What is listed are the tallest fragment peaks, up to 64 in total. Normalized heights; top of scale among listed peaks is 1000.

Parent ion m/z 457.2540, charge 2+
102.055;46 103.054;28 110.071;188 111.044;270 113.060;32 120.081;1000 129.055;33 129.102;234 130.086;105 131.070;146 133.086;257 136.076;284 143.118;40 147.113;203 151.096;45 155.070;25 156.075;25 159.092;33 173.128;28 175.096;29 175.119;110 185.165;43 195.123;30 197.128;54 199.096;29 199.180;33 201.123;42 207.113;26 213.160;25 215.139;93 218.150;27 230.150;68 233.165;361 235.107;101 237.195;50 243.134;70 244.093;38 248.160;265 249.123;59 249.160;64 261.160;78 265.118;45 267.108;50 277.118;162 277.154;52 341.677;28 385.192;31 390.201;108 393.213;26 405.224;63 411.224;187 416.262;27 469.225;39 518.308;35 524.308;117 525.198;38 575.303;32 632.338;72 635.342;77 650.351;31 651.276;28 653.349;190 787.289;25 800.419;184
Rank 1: LFELYTK (prob. 99%)
Intensity explained: 64%
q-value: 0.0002
Source protein: Putative E3 ubiquitin-protein ligase UBR7 (UBR7, Q8N806)
Position in protein: 88-94
Taxon: Homo sapiens
What each peak is:
  102.06 immonium E
  120.08 immonium F
  129.10 y1-H2O
  130.09 y1-NH3
  136.08 immonium Y
  147.11 y1
  215.14 internal EL-CO
  230.15 y2-H2O
  233.17 a2
  243.13 internal EL
  248.16 y2
  249.12 internal FE-CO
  249.16 internal LY-CO
  261.16 b2
  265.12 internal YT
  277.12 internal FE
  277.15 internal LY
  390.20 b3
  393.21 y3-H2O
  411.22 y3
  524.31 y4
  635.34 y5-H2O
  653.35 y5
  800.42 y6

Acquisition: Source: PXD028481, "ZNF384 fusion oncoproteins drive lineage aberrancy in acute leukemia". Derived from Homo sapiens. Enzyme used for proteolysis: trypsin. The instrument in this experiment was Q Exactive; ions were fragmented by HCD.